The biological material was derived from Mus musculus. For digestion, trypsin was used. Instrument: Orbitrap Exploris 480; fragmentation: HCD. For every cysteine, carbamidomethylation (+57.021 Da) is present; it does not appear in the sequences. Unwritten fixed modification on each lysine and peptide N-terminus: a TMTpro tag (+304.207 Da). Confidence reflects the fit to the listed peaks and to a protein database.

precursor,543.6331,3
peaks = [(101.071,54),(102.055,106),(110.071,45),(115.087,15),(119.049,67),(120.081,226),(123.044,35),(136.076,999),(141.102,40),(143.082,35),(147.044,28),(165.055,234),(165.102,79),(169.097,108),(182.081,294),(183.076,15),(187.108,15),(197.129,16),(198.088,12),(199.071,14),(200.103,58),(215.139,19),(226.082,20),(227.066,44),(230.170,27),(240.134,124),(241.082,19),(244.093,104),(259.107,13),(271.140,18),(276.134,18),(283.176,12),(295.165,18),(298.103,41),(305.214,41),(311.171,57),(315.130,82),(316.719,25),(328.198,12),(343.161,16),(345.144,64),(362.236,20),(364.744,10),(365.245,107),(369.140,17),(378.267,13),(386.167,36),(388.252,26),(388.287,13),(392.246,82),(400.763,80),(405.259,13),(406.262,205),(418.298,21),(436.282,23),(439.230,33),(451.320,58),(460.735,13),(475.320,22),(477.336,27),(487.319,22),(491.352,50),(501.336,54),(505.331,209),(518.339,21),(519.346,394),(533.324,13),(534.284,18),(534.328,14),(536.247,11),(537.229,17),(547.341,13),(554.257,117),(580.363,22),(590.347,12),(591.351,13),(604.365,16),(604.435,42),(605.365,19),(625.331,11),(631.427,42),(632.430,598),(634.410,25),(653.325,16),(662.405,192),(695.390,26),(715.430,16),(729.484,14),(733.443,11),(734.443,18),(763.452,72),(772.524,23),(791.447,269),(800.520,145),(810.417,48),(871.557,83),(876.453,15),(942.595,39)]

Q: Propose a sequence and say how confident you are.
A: TILPAAAQDVYY
Conf.: 0.99

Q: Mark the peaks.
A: 182.081 y1 | 345.144 y2 | 406.262 b1 | 519.346 b2 | 632.430 b3 | 729.484 b4 | 800.520 b5 | 871.557 b6 | 942.595 b7 | 501.336 b2-H2O | 378.267 a1 | 491.352 a2 | 604.435 a3 | 772.524 a5 | 115.087 internal AA-CO | 141.102 internal PA-CO | 143.082 internal AA | 169.097 internal PA | 200.103 internal AQ | 240.134 internal PAA | 244.093 internal QD | 271.140 internal AAQ | 311.171 internal PAAA | 315.130 internal AQD | 343.161 internal QDV | 386.167 internal AAQD | 439.230 internal PAAAQ | 554.257 internal PAAAQD | 101.071 immonium Q | 136.076 immonium Y | 305.214 intact tag

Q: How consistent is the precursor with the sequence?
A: The theoretical m/z is 543.6333, which gives an error of -0.5 ppm.

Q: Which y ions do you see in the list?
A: y1 and y2.

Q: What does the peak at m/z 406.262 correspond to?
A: Ion b1 is the peak at m/z 406.262: the first residue (T), charge 1+.